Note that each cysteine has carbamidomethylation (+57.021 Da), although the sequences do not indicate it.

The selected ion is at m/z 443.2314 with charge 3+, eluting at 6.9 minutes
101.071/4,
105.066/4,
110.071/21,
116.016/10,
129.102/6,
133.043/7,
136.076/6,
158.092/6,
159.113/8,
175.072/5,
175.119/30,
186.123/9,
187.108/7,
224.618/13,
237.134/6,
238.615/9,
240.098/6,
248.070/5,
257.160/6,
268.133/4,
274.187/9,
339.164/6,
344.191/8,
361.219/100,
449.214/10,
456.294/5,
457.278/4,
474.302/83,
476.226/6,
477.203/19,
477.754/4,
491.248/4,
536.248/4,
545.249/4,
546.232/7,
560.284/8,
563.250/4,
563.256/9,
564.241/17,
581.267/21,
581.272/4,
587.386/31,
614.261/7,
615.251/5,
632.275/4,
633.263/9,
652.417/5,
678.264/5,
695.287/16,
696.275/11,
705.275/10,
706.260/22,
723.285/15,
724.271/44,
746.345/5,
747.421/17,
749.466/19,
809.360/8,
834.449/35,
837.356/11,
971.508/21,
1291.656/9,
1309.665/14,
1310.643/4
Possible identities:
  QEVHSCLLSVR (prob. 0.99)
Mods: only the fixed ones | Formula: C55H94N18O18S | Explained intensity: 67% | Bonds covered: 8 of 10 | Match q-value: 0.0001 | Order not shown by the fragments: Q1-V3
Peak identities: y3 = 361.219; y4 = 474.302; b6-NH3 = 724.271; y7 = 834.449; y5 = 587.386; y1 = 175.119; y8 = 971.508; immonium H = 110.071; b5 = 581.267; y6 = 747.421; b5-NH3 = 564.241; b6-H2O = 723.285; b7-NH3 = 837.356; b4-H2O++ = 238.615; y2 = 274.187; b5-H2O = 563.256; y3-NH3 = 344.191; internal-SV-CO = 159.113; internal-SV = 187.108; immonium C(cam) = 133.043; b4-H2O = 476.226; y2-NH3 = 257.160; y1-NH3 = 158.092; internal-VH = 237.134; b2-H2O = 240.098; b3-H2O = 339.164; y4-H2O = 456.294; internal-SC = 248.070; a1 = 101.071; y4-NH3 = 457.278

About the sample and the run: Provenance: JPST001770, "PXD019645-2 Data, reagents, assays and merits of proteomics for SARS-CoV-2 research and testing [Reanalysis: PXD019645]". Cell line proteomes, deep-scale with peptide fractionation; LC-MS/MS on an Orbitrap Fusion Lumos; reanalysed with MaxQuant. Digested with trypsin. Tandem mass spectra were obtained on Orbitrap Fusion Lumos.